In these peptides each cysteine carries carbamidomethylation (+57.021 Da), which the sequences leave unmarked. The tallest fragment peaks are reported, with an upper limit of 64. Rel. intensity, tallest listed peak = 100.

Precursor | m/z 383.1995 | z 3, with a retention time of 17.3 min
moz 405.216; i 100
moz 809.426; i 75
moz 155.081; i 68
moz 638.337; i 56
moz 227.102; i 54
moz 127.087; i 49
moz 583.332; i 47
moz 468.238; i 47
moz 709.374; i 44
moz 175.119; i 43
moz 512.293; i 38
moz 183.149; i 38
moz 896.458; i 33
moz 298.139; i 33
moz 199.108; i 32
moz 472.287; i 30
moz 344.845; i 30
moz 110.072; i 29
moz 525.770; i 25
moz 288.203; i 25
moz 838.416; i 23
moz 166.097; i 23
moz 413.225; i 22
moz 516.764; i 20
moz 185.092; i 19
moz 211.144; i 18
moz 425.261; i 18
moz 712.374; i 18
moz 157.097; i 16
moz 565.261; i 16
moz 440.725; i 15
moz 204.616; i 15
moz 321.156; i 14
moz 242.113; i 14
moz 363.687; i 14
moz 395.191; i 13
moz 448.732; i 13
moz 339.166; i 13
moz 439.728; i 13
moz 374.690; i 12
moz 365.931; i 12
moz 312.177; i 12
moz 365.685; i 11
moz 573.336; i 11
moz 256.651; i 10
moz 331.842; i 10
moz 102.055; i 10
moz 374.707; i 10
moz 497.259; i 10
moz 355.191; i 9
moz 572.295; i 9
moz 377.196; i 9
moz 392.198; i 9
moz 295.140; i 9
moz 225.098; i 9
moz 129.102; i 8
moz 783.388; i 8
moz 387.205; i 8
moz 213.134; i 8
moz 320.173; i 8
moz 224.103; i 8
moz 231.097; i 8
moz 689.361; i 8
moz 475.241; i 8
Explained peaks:
175.119,y1+ +R
288.203,y2+ +L
425.261,y3+ +H
213.134,y3++
512.293,y4+ +S
256.651,y4++
583.332,y5+ +A
712.374,y6+ +E
809.426,y7+ +P
405.216,y7++
896.458,y8+ +S
448.732,y8++
497.259,y9++ +P
331.842,y9+++
525.770,y10++ +G
155.081,b2+ +PG
339.166,b4+ +PS
565.261,b6+ +PE
439.728,y8-H2O++
516.764,y10-H2O++
321.156,b4-H2O+
127.087,a2+
377.196,precursor-H2O+++
157.097,int PS-CO
185.092,int PS
199.108,int PE-CO
224.103,int GPS-H2O
225.098,int SH
227.102,int PE
242.113,int GPS
298.139,int PEA
102.055,imm E
110.072,imm H
Possible identities:
  PGPSPEASHLR | 99%
Elemental formula: C49H78N16O16; Precursor mass error: -1.3 ppm; Explained intensity: 62%; Cleavages seen: 10 of 10; Protein: Zinc finger protein 263 (ZNF263, O14978); Order taken from the database: none

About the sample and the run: Origin (species): Homo sapiens. Conditions of this sample: strain: U2OS; material: cells; extract: SUMO-modified peptides enriched; method: Q Exactive HF, unfractionated; fraction: unfractionated. Fragmentation used: HCD.